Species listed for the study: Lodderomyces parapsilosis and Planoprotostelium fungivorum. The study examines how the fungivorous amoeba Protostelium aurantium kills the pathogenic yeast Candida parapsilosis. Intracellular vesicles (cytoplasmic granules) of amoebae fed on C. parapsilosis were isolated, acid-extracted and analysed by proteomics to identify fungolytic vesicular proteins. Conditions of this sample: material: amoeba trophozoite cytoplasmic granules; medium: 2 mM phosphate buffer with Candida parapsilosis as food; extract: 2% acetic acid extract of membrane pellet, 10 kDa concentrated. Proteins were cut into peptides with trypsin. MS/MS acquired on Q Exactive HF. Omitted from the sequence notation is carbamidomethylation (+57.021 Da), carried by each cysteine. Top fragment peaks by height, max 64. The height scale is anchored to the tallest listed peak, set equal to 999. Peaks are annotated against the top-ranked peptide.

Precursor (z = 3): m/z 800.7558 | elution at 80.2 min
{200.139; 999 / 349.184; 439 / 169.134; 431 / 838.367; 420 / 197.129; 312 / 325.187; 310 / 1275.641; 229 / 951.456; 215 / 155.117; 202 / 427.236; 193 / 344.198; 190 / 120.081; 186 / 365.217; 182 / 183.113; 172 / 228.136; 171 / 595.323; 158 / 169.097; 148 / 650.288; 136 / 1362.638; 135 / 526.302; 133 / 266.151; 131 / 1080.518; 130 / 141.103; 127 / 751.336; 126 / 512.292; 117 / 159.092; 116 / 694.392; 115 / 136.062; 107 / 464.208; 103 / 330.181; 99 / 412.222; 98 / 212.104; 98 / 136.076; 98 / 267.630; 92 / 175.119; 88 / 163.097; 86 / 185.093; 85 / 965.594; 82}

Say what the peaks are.
- 120.081: imm F
- 141.103: internal-PA-CO
- 159.092: imm W
- 169.097: internal-PA
- 169.134: internal-PV-CO
- 175.119: y1
- 185.093: internal-SP
- 197.129: internal-PV
- 200.139: a2
- 228.136: b2
- 266.151: internal-PAP
- 325.187: b3
- 344.198: internal-PVF
- 349.184: y3
- 365.217: internal-PAPV
- 412.222: internal-SPVQ
- 464.208: y4
- 650.288: y5
- 751.336: y6
- 838.367: y7
- 951.456: y8
- 1275.641: y11

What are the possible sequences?
1) NLPAPVFTVVSPVQLSTWDSSR: 0.99

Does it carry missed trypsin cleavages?
Zero missed sites.